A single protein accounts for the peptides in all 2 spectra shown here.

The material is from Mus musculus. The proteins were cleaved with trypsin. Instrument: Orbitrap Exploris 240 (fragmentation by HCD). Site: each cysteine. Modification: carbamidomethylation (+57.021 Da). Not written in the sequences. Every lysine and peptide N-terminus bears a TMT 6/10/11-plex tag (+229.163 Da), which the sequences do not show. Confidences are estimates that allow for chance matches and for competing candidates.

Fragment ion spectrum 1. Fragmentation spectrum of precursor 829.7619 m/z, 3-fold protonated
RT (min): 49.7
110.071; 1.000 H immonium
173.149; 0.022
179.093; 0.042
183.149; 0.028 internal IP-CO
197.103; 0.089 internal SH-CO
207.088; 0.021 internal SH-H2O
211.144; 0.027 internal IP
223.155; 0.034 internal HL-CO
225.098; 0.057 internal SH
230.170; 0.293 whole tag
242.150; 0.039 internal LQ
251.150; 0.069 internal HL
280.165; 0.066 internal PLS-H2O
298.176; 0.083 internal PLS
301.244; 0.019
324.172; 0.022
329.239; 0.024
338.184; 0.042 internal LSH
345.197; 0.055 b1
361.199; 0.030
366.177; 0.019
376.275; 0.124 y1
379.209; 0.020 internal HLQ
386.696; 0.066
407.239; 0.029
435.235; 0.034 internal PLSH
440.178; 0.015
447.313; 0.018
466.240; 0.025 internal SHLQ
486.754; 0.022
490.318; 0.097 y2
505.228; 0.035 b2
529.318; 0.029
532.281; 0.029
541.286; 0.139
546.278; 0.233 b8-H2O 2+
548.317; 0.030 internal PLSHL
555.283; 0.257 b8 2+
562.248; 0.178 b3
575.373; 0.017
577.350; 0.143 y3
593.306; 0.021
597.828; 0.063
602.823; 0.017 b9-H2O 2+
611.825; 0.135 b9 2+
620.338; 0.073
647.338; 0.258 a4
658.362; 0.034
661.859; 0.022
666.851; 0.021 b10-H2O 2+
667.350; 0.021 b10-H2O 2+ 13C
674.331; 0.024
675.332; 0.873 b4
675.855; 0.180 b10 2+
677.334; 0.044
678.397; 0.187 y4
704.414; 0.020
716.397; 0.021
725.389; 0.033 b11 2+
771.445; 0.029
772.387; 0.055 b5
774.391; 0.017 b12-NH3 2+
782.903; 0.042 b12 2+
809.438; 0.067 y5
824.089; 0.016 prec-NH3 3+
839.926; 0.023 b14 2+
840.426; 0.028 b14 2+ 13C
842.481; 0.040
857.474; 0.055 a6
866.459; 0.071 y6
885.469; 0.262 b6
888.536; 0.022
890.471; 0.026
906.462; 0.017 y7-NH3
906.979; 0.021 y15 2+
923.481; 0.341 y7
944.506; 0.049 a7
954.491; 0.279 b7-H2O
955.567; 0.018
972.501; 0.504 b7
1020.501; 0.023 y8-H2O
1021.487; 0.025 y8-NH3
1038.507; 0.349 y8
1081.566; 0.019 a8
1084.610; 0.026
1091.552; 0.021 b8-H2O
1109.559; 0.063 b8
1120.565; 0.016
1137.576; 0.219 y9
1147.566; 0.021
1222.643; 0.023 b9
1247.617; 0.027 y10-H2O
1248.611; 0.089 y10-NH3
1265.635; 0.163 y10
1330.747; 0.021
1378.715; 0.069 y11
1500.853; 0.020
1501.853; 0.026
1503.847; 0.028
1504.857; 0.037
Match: DCGIPLSHLQVDGGMTSNK
Match probability: 99%

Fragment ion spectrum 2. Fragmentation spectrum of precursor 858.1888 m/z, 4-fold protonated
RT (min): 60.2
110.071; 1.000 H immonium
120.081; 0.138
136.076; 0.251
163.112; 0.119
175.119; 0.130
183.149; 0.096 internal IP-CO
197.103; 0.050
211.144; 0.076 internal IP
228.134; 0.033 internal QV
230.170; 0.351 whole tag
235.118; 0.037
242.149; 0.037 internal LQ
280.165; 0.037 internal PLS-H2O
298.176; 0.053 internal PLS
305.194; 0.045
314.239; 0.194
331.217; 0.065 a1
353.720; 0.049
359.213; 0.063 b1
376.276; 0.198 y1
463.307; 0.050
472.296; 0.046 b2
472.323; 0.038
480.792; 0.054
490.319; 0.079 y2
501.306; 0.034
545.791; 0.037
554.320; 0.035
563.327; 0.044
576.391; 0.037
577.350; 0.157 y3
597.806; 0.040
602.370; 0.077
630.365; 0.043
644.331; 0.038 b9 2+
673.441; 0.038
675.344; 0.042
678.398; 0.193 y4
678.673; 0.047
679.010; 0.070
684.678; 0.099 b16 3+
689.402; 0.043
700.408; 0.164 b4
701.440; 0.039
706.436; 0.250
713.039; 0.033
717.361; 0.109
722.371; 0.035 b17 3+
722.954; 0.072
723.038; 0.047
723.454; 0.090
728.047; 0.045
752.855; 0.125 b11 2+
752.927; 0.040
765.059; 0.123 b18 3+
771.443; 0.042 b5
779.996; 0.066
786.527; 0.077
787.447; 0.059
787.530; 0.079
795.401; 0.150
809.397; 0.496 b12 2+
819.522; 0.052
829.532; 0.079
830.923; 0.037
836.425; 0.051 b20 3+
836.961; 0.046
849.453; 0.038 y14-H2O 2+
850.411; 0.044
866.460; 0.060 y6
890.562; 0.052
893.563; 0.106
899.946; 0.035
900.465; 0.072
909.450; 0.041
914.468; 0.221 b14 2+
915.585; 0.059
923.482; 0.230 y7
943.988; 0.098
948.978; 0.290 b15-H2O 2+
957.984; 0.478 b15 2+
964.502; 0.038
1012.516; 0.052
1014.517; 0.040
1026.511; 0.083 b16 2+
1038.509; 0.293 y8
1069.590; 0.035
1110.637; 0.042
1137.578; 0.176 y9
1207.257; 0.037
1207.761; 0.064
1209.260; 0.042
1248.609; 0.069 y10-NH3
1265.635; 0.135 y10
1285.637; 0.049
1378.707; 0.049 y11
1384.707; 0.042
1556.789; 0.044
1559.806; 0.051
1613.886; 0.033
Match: EILDAMNRDCGIPLSHLQVDGGMTSNK
Match probability: 99%

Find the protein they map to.
Glycerol kinase (Gk, Q64516).

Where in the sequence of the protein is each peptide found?
EILDAMNRDCGIPLSHLQVDGGMTSNK (412-438), DCGIPLSHLQVDGGMTSNK (420-438).

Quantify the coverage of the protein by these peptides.
The protein has 559 residues and they cover 27 of them (5%).